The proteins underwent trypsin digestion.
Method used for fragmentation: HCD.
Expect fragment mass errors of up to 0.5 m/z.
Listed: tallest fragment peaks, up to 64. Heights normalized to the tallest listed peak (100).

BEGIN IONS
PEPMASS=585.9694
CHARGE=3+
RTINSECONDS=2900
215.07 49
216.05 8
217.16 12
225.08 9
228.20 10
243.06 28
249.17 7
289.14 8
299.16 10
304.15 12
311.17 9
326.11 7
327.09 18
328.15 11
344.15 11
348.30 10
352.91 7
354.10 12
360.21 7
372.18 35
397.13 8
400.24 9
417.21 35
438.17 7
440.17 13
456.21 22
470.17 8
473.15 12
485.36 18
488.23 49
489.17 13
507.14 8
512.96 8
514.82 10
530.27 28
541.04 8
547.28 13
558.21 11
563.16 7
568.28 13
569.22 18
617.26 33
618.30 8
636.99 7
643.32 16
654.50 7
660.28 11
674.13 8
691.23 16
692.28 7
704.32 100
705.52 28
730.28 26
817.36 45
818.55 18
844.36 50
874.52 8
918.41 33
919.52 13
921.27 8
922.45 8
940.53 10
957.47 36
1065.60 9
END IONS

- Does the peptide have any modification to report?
  No, there is none to report.

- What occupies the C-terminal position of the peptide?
  R, that is, arginine.

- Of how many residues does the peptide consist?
  15 residues.

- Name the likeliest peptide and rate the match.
  ALYTNQFTLSEALER [99%]

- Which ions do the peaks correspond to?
  - 304.15: y2
- 417.21: y3
- 488.23: y4
- 617.26: y5
- 704.32: y6
- 352.91: y6++
- 817.36: y7
- 918.41: y8
- 1065.60: y9
- 654.50: y11++
- 563.16: b5
- 691.23: b6
- 400.24: y7-H2O++ or y3-NH3
- 489.17: y4 isotope
- 618.30: y5 isotope
- 692.28: b6 isotope
- 705.52: y6 isotope
- 818.55: y7 isotope
- 919.52: y8 isotope

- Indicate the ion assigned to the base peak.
  The peak at m/z 704.32 is assigned to y6, which represents the last 6 residues (SEALER), charge 1+.

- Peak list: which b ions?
  b5 and b6.

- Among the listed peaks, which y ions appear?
  y2, y3, y4, y5, y6, y7, y8, y9 and y11.

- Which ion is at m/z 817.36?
  m/z 817.36 is due to y7, that is, the last 7 residues (LSEALER), charge 1+.